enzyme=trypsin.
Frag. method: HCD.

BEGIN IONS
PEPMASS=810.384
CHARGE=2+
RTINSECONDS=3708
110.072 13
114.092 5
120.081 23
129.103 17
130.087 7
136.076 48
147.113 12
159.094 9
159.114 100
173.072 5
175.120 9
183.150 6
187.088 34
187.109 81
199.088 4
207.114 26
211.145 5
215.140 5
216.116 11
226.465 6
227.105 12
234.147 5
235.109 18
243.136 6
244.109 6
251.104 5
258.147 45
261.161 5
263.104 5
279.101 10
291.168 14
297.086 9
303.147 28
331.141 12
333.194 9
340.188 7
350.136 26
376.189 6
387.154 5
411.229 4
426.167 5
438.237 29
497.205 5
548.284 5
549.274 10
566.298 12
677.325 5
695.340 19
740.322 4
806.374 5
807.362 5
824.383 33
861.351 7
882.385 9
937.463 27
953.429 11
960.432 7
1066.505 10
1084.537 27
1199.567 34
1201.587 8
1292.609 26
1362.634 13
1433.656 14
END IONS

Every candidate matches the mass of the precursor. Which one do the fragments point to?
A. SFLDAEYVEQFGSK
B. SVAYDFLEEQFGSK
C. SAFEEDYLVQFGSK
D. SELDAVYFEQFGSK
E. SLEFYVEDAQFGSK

SVAYDFLEEQFGSK, choice B.

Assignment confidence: 99%
Labelled peaks: y1 (147.113), y2 (234.147), y3 (291.168), y4 (438.237), y5 (566.298), y6 (695.340), y7 (824.383), y8 (937.463), y9 (1084.537), y10 (1199.567), y11 (1362.634), y12 (1433.656), b2 (187.109), b3 (258.147), y1-H2O (129.103), y1-NH3 (130.087), y5-H2O (548.284), y5-NH3 (549.274), y6-H2O (677.325), y7-H2O (806.374), y7-NH3 (807.362), a2 (159.114), internal AY-CO (207.114), internal LE-CO (215.140), internal AY (235.109), internal LE (243.136), internal YD-CO (251.104), internal FL (261.161), internal DF (263.104), internal YD (279.101), internal AYD (350.136), internal DFL (376.189), internal EEQ (387.154), internal YDF (426.167), internal AYDF (497.205), imm. F (120.081), imm. Y (136.076)